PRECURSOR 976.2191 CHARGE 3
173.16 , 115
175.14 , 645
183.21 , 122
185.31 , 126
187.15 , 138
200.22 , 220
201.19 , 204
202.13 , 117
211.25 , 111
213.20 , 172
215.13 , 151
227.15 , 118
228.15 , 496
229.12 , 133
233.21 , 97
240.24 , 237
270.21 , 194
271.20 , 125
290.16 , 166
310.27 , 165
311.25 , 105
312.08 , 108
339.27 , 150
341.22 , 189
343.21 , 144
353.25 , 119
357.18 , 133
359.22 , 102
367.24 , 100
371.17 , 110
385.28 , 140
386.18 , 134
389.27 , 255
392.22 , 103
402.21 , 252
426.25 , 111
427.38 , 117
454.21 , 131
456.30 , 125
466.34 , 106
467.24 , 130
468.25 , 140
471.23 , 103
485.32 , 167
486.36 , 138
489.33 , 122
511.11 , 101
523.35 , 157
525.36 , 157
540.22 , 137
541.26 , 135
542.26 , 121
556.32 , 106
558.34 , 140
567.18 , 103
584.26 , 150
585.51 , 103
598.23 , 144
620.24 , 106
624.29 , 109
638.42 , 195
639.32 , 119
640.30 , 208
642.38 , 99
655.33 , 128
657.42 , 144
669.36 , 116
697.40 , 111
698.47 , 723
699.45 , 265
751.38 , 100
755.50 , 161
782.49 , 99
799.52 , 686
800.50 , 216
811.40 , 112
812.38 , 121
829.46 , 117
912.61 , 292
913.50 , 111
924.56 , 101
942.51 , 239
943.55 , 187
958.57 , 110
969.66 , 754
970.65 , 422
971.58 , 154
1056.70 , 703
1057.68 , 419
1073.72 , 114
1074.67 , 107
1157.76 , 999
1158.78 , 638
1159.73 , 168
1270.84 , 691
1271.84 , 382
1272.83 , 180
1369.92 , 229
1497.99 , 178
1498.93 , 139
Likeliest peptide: SSLNSSVATIIVGTVQVITSGITPLVVDR (prob. 0.99)
Monoisotopic mass: 2925.6387 Da
Precursor mass error: -1.1 ppm
Share of listed intensity explained: 52%
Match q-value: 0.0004
Taxon: Apis mellifera
Residues the ladder does not order: S1-N4, S6-I11, V12-V15, P24-V26, D28-R29
Ions assigned:
1157.76: y11
969.66: y9
698.47: y6
1056.70: y10
1270.84: y12
799.52: y7
175.14: y1 or b2
1158.78: y11 isotope
970.65: y9 isotope
1057.68: y10 isotope
1271.84: y12 isotope
912.61: y8
699.45: y6 isotope
389.27: y3
402.21: b4
942.51: b10-H2O
1369.92: y13
800.50: y7 isotope
270.21: b3-H2O
1497.99: y14
485.32: y9++
290.16: y2
558.34: b6-H2O
1498.93: y14 isotope
489.33: b5
829.46: b9-H2O or b17++
1073.72: b11
913.50: y8 isotope
471.23: b5-H2O or y4-NH3
782.49: y7-NH3

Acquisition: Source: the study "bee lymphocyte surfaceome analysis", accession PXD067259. The sample under study is from Apis mellifera. Sample conditions: material: hemocytes; extract: cell-surface tryptic shaving peptides. Protease used: trypsin. Instrument = Orbitrap Exploris 240; fragmentation = HCD. Fragment tolerance: 0.5 m/z.